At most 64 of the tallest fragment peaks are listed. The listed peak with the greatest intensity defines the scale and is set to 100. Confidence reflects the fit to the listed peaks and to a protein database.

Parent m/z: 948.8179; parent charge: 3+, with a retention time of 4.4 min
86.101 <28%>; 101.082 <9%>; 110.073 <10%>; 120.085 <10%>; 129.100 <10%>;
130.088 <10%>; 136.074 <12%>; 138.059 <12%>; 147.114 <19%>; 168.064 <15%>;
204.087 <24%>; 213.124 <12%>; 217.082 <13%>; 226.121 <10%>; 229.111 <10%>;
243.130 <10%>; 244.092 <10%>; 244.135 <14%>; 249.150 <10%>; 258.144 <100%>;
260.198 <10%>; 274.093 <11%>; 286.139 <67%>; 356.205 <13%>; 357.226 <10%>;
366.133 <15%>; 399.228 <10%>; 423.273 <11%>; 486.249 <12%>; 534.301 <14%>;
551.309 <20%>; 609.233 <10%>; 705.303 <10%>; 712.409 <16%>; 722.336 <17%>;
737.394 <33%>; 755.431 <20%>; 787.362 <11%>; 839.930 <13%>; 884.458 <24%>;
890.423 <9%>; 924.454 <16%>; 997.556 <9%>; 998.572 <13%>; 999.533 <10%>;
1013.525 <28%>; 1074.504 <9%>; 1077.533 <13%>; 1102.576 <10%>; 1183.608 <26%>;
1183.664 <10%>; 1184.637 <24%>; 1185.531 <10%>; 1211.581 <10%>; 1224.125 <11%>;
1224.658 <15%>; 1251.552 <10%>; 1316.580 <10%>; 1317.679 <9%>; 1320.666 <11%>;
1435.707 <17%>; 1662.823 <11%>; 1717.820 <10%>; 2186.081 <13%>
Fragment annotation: 147.114 y1; 260.198 y2; 551.309 y4; 737.394 y6; 1013.525 y8; 924.454 y16^2+; 286.139 b2; 399.228 b3; 755.431 b6; 884.458 b7; 997.556 b8; 130.088 y1-NH3; 534.301 y4-NH3; 1717.820 y15-NH3; 2186.081 y19-NH3; 258.144 a2; 244.092 int(NE); 110.073 immonium H; 136.074 immonium Y
Match: [Carbamidomethyl]-DILDKIELIGNENHGLYLADQYIK
Match confidence: unlikely
Neutral mass: 2843.432 Da

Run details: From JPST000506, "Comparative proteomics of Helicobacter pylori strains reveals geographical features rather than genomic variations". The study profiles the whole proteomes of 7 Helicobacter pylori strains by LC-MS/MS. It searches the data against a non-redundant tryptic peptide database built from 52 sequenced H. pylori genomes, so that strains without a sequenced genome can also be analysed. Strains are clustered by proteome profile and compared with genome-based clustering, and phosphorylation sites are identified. Sample conditions: organism: Helicobacter pylori. Cleaved with trypsin.